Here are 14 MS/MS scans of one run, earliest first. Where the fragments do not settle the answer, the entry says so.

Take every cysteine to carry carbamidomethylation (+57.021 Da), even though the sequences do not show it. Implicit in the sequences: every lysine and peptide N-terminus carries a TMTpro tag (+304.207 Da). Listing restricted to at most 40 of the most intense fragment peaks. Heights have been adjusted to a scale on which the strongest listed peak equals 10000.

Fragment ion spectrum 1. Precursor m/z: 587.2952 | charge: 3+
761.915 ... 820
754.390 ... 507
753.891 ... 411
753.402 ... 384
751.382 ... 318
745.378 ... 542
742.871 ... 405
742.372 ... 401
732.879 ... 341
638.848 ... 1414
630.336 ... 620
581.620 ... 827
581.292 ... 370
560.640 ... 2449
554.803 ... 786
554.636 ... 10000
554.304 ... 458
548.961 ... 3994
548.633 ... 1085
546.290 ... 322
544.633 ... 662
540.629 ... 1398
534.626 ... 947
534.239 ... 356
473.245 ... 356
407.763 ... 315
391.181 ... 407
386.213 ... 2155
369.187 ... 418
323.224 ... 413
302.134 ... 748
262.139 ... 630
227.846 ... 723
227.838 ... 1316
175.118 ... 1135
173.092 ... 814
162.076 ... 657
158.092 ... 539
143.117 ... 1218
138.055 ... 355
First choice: RTSSSERVS[Phospho]PGGR (85%); anything else (15%)
Order not fixed by the main ion series: R1-R7, V8-S9, P10-G12
Peak labels: 175.118 is y1; 386.213 is y4; 554.803 is b7(2+); 158.092 is y1-NH3; 369.187 is y4-NH3; 554.304 is y6-H3PO4; 546.290 is b7-NH3(2+); 638.848 is b9-H3PO4(2+); 554.636 is p-H3PO4(3+); 581.292 is p-H2O(3+); 581.620 is p-NH3(3+)

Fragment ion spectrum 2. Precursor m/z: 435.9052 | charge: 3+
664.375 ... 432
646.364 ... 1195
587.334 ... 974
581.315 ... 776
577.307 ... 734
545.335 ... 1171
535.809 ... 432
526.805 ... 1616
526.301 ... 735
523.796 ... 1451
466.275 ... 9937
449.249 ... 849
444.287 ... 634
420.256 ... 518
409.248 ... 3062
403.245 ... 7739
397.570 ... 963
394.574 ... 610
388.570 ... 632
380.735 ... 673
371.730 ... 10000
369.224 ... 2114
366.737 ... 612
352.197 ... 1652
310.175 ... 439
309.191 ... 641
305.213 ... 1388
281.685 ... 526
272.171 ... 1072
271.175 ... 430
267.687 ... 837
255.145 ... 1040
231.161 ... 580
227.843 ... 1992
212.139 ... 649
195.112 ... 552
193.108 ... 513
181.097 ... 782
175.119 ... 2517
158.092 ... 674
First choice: RTPT[Phospho]PPPR (95%)
Order not fixed by the main ion series: P3-T4
Peak labels: 175.119 is y1; 272.171 is y2; 369.224 is y3; 466.275 is y4; 231.161 is b1(2+); 281.685 is b2(2+); 158.092 is y1-NH3; 255.145 is y2-NH3; 352.197 is y3-NH3; 449.249 is y4-NH3; 646.364 is y6-H3PO4; 545.335 is b2-NH3; 371.730 is b4-H3PO4(2+); 420.256 is b5-H3PO4(2+); 403.245 is p-H3PO4(3+); 195.112 is PP internal; 305.213 is cleaved tag

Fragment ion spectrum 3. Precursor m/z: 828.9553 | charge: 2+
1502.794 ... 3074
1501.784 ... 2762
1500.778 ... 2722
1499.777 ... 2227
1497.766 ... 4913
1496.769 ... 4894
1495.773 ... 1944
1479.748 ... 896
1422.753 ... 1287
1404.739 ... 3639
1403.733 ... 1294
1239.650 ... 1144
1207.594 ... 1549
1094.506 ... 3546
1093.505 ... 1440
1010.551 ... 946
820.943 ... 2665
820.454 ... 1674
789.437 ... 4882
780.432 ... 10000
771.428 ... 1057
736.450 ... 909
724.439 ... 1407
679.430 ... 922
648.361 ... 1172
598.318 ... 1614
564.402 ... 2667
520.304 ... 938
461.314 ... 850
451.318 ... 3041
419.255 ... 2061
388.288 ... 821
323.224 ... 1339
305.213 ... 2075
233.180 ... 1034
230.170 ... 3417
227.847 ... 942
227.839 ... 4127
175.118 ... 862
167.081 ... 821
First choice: NTQSNEDLK (99%)
Order not fixed by the main ion series: S4-E6
Peak labels: 451.318 is y1; 564.402 is y2; 679.430 is y3; 419.255 is b1; 520.304 is b2; 648.361 is b3; 1093.505 is b7; 305.213 is cleaved tag

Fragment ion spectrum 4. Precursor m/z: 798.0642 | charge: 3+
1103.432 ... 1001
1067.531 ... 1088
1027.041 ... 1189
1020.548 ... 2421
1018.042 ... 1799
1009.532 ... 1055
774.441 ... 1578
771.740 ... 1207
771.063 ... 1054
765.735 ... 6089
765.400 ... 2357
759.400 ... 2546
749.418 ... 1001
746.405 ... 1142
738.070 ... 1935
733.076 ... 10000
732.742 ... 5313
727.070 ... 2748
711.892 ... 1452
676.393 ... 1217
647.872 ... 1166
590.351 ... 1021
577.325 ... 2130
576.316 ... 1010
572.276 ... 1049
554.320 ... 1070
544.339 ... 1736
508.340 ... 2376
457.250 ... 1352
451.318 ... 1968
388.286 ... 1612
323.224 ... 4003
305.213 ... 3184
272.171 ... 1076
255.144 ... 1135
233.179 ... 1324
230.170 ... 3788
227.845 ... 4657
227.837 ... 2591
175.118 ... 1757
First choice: KAENQNES[Phospho]S[Phospho]QGK (90%)
Order not fixed by the main ion series: K1-Q5, N6-E7, S8-Q10
Peak labels: 451.318 is y1; 508.340 is y2; 590.351 is b5(2+); 711.892 is b7(2+); 746.405 is b8-H3PO4(2+); 765.400 is p-H3PO4(3+); 305.213 is cleaved tag; 765.735 is p-H3PO4(3+) 13C

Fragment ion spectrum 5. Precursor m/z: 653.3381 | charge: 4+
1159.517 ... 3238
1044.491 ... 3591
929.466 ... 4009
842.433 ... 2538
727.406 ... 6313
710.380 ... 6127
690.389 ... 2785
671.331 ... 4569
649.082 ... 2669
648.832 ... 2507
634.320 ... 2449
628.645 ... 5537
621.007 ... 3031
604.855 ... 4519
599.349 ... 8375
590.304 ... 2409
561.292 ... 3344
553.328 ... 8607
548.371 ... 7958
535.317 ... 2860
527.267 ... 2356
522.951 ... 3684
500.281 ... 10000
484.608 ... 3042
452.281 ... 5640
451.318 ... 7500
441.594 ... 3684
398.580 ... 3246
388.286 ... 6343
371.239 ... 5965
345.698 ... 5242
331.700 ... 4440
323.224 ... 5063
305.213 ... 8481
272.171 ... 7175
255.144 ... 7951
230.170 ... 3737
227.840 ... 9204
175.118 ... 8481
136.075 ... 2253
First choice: FTHAKEEDDSDQVEVPR (99%)
Order not fixed by the main ion series: A4-K5
Peak labels: 175.118 is y1; 272.171 is y2; 371.239 is y3; 500.281 is y4; 599.349 is y5; 727.406 is y6; 842.433 is y7; 929.466 is y8; 1044.491 is y9; 1159.517 is y10; 452.281 is b1; 553.328 is b2; 690.389 is b3; 345.698 is b3(2+); 398.580 is b5(3+); 441.594 is b6(3+); 484.608 is b7(3+); 522.951 is b8(3+); 561.292 is b9(3+); 590.304 is b10(3+); 628.645 is b11(3+); 671.331 is b12(3+); 255.144 is y2-NH3; 710.380 is y6-NH3; 535.317 is b2-H2O; 648.832 is p-H2O(4+); 649.082 is p-NH3(4+); 305.213 is cleaved tag

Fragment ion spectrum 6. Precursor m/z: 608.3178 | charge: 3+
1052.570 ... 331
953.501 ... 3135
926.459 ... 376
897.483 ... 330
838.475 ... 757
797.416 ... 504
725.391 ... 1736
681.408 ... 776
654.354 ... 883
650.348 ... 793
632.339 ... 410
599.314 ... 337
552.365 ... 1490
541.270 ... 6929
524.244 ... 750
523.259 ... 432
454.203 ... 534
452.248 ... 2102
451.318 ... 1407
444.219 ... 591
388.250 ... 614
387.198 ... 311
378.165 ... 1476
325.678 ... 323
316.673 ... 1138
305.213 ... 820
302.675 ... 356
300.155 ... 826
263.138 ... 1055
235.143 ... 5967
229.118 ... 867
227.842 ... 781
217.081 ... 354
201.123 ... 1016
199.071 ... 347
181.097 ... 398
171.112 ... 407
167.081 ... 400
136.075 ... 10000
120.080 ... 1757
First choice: M[Oxidation]PTFESEETK (99%)
Order not fixed by the main ion series: P2-T3, S6-E7
Peak labels: 451.318 is y1; 552.365 is y2; 681.408 is y3; 897.483 is y5; 452.248 is b1; 650.348 is b3; 797.416 is b4; 926.459 is b5; 632.339 is b3-H2O; 120.080 is Imm-F; 305.213 is cleaved tag

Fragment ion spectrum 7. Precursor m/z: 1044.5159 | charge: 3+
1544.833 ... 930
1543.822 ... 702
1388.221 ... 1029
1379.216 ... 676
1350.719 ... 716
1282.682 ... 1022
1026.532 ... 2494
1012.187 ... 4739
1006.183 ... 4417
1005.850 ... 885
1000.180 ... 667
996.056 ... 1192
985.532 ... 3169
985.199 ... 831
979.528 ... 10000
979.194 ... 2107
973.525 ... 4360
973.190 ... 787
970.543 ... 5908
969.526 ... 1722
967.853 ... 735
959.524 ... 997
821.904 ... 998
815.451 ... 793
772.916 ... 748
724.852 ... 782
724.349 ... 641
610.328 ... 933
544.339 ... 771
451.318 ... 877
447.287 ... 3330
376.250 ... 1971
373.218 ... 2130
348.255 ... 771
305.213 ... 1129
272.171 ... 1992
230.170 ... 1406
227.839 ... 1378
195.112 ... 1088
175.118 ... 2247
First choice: KLEESASFESLS[Phospho]PSSRPAS[Phospho]PTR (25%); KLEESASFESLSPSS[Phospho]RPAS[Phospho]PTR (10%); KLEESASFESLSPS[Phospho]SRPAS[Phospho]PTR (10%); KLEESASFES[Phospho]LSPSSRPAS[Phospho]PTR (5%); anything else (50%)
Peak labels, taking the likeliest candidate: 175.118 is y1; 373.218 is y3; 815.451 is b9(2+); 610.328 is y6-H3PO4; 305.213 is cleaved tag

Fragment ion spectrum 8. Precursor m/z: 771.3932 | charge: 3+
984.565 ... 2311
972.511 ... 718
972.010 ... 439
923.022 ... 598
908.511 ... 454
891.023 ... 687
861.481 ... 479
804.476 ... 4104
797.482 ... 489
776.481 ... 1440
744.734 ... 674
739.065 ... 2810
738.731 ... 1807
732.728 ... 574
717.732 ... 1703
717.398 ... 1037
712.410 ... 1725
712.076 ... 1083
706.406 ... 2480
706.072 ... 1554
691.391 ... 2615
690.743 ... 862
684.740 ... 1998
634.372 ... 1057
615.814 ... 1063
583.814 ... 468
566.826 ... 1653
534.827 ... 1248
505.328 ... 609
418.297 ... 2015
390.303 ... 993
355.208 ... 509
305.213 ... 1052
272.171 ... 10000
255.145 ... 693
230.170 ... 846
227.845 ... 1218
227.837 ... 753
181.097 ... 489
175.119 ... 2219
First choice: ISEGLPT[Phospho]PTKM[Oxidation]T[Phospho]PR (95%)
Order not fixed by the main ion series: P6-T7, P8-T12
Peak labels: 175.119 is y1; 272.171 is y2; 615.814 is y7(2+); 418.297 is b1; 505.328 is b2; 634.372 is b3; 691.391 is b4; 804.476 is b5; 255.145 is y2-NH3; 355.208 is y3-H3PO4; 566.826 is y7-H3PO4(2+); 583.814 is y7-CH4SO(2+); 984.565 is b7-H3PO4; 972.010 is b12-H3PO4(2+); 390.303 is a1; 776.481 is a5; 738.731 is p-H3PO4(3+); 305.213 is cleaved tag; 739.065 is p-H3PO4(3+) 13C; 972.511 is b12-H3PO4(2+) 13C

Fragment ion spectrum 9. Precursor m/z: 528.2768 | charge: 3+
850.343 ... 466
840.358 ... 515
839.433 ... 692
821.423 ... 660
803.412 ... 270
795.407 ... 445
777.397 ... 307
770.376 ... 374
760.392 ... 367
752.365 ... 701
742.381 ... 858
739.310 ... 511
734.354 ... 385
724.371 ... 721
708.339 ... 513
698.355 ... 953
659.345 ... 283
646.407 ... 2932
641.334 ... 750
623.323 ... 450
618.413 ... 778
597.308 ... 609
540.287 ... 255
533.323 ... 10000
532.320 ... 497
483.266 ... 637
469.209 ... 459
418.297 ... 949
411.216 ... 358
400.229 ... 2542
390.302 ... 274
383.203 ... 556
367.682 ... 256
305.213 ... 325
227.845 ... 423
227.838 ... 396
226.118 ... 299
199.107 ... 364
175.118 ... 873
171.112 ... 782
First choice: LDIPTGTT[Phospho]PQR (95%)
Order not fixed by the main ion series: G6-T8, P9-Q10
Peak labels: 175.118 is y1; 400.229 is y3; 739.310 is y6; 840.358 is y7; 469.209 is y8(2+); 418.297 is b1; 533.323 is b2; 646.407 is b3; 383.203 is y3-NH3; 483.266 is y4-H3PO4; 641.334 is y6-H3PO4; 742.381 is y7-H3PO4; 839.433 is y8-H3PO4; 390.302 is a1; 618.413 is a3; 171.112 is PT-CO internal; 199.107 is PT internal; 226.118 is PQ internal; 305.213 is cleaved tag

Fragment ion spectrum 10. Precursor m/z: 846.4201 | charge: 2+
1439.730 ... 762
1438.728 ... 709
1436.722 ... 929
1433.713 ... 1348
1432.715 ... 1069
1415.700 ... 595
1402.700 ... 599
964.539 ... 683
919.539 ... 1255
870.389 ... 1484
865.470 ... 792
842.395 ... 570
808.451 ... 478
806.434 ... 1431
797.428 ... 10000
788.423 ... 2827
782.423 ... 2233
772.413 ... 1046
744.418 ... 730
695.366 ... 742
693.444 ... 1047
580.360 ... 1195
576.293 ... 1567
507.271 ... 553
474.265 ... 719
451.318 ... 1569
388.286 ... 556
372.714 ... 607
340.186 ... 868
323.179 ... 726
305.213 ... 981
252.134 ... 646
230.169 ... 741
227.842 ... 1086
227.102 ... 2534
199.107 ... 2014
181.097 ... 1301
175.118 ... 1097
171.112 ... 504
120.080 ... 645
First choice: FENLGVSS[Phospho]LGER (65%); FENLGVS[Phospho]SLGER (35%)
Peak labels, taking the likeliest candidate: 175.118 is y1; 474.265 is y4; 695.366 is b3; 808.451 is b4; 865.470 is b5; 964.539 is b6; 507.271 is y10-H3PO4(2+); 797.428 is p-H3PO4(2+); 120.080 is Imm-F; 305.213 is cleaved tag

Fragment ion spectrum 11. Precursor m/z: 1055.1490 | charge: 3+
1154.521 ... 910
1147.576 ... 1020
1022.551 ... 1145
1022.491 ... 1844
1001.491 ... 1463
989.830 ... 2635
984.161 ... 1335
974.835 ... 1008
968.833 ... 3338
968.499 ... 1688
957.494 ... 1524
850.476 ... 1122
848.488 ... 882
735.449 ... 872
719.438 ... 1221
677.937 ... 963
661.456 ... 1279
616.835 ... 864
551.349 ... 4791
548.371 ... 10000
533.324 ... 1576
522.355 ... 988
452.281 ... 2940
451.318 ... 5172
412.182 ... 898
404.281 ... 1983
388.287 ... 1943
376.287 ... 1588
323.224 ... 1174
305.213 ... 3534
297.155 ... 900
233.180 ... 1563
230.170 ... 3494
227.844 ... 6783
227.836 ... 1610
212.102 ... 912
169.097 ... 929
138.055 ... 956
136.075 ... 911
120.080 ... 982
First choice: VEM[Oxidation]YS[Phospho]GS[Phospho]DDDDDFNKLPK (40%); VEM[Oxidation]Y[Phospho]S[Phospho]GSDDDDDFNKLPK (25%); VEM[Oxidation]Y[Phospho]SGS[Phospho]DDDDDFNKLPK (25%)
Peak labels, taking the likeliest candidate: 451.318 is y1; 548.371 is y2; 661.456 is y3; 677.937 is y6(2+); 735.449 is y7(2+); 850.476 is y9(2+); 404.281 is b1; 533.324 is b2; 376.287 is a1; 1022.491 is p-H3PO4(3+); 120.080 is Imm-F; 136.075 is Imm-Y; 305.213 is cleaved tag

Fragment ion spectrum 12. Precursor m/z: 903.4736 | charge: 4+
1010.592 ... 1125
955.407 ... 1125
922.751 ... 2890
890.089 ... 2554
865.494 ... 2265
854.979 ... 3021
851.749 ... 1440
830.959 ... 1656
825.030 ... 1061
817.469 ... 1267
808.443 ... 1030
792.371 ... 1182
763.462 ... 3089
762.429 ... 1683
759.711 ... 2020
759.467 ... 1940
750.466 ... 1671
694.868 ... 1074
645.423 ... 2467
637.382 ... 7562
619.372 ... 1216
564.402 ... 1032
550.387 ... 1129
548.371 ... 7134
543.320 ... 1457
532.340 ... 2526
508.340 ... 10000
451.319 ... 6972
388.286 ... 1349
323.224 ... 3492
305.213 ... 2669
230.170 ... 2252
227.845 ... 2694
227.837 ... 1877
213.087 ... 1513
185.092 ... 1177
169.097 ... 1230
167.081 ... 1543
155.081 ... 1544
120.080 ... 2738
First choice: AGVLGGPAT[Phospho]PASGPGPASAEPAVTEPGLGPDPK (50%); anything else (50%)
Peak labels: 451.319 is y1; 548.371 is y2; 817.469 is y5; 532.340 is b3; 645.423 is b4; 759.467 is b6; 1010.592 is b9-H3PO4; 305.213 is cleaved tag

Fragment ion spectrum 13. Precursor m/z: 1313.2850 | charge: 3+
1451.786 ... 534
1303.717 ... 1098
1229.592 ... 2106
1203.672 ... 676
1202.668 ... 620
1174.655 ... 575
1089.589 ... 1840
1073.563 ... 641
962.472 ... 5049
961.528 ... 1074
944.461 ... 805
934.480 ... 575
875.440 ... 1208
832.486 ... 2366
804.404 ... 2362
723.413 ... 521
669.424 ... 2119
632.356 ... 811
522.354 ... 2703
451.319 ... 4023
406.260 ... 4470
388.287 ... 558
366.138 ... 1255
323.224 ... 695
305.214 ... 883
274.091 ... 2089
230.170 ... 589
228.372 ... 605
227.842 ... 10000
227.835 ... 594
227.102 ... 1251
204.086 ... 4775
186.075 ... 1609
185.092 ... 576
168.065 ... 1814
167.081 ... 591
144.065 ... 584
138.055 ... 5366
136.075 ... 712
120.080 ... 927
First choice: TPEGDASPST[Phospho]PEENETTTTSAFTIQEYFAK (40%); TPEGDASPS[Phospho]TPEENETTTTSAFTIQEYFAK (25%); TPEGDASPSTPEENETTTTS[Phospho]AFTIQEYFAK (5%); anything else (30%)
Peak labels, taking the likeliest candidate: 451.319 is y1; 522.354 is y2; 669.424 is y3; 832.486 is y4; 961.528 is y5; 1089.589 is y6; 1202.668 is y7; 1303.717 is y8; 406.260 is b1; 632.356 is b3; 804.404 is b5; 875.440 is b6; 962.472 is b7; 944.461 is b7-H2O; 1229.592 is b10-H3PO4; 934.480 is a7; 167.081 is SP-H2O internal; 185.092 is SP internal; 227.102 is PE internal; 120.080 is Imm-F; 136.075 is Imm-Y; 305.214 is cleaved tag; 1203.672 is y7 13C

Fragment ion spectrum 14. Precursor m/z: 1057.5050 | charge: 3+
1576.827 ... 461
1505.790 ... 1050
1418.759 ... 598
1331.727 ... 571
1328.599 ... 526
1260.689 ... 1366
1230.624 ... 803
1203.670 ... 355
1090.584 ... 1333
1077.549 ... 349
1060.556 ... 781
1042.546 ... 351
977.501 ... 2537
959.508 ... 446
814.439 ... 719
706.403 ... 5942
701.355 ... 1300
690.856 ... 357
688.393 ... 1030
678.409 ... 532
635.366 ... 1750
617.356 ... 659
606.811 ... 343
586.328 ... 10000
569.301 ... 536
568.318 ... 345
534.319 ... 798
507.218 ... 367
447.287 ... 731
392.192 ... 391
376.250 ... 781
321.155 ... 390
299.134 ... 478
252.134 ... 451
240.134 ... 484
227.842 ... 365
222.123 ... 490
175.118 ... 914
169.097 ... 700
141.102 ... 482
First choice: AASTAPS[Phospho]STST[Phospho]PAASSAGLIYIDPSNLR (30%); AASTAPSS[Phospho]TST[Phospho]PAASSAGLIYIDPSNLR (25%); AASTAPS[Phospho]STS[Phospho]TPAASSAGLIYIDPSNLR (15%); AASTAPSS[Phospho]TS[Phospho]TPAASSAGLIYIDPSNLR (10%); anything else (20%)
Peak labels, taking the likeliest candidate: 175.118 is y1; 586.328 is y5; 701.355 is y6; 814.439 is y7; 977.501 is y8; 1090.584 is y9; 1203.670 is y10; 1260.689 is y11; 1331.727 is y12; 1418.759 is y13; 1505.790 is y14; 1576.827 is y15; 376.250 is b1; 447.287 is b2; 534.319 is b3; 635.366 is b4; 706.403 is b5; 568.318 is y5-H2O; 569.301 is y5-NH3; 617.356 is b4-H2O; 688.393 is b5-H2O; 959.508 is b8-H3PO4; 1060.556 is b9-H3PO4; 1328.599 is b11-H3PO4; 678.409 is a5; 141.102 is AP-CO internal; 169.097 is AP internal; 240.134 is PAA internal; 299.134 is PSN internal

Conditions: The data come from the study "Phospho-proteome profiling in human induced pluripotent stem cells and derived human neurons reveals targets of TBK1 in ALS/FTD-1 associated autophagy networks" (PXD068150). This sample is of Homo sapiens origin. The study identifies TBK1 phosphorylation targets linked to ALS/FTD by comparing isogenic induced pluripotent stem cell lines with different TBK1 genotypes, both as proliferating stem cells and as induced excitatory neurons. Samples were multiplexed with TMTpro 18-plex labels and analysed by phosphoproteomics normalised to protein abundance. Sample conditions: method: TMTpro 18-plex, Orbitrap HCD MS2. Proteins were cut into peptides with trypsin. Dissociation method: HCD.